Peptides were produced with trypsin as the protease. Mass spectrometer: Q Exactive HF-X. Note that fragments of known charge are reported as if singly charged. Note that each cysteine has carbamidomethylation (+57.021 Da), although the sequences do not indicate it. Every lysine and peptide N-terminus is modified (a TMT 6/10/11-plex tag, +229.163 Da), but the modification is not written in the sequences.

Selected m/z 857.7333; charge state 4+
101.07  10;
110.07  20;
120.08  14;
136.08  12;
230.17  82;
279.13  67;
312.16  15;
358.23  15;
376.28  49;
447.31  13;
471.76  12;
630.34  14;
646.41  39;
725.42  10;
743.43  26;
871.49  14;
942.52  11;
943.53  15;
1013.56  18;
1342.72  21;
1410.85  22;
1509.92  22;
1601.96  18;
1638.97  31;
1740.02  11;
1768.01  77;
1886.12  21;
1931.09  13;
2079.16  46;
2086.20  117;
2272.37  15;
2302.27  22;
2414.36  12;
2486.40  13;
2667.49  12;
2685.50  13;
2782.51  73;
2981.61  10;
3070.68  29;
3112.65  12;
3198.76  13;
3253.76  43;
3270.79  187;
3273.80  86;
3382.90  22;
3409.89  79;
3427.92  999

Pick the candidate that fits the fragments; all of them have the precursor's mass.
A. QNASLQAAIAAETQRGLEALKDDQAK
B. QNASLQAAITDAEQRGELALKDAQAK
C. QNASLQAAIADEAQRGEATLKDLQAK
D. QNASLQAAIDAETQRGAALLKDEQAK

Option B: QNASLQAAITDAEQRGELALKDAQAK. Counting the matched b and y ions gives 13 for A, 20 for B, 13 for C and 15 for D.

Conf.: secure
Fragment ions:
ion	m/z
y1	376.28
y2	447.31
y4	646.41
y11	1601.96
y13	1886.12
y15	2086.20
y17	2302.27
y19	2486.40
y21	2685.50
y25	3070.68
b1	358.23
b4	630.34
b5	743.43
b6	871.49
b7	942.52
b8	1013.56
b11	1342.72
b21	2667.49
b22	2782.51
b24	2981.61
b5-H2O	725.42
prec	3427.92
immonium Q	101.07
whole tag	230.17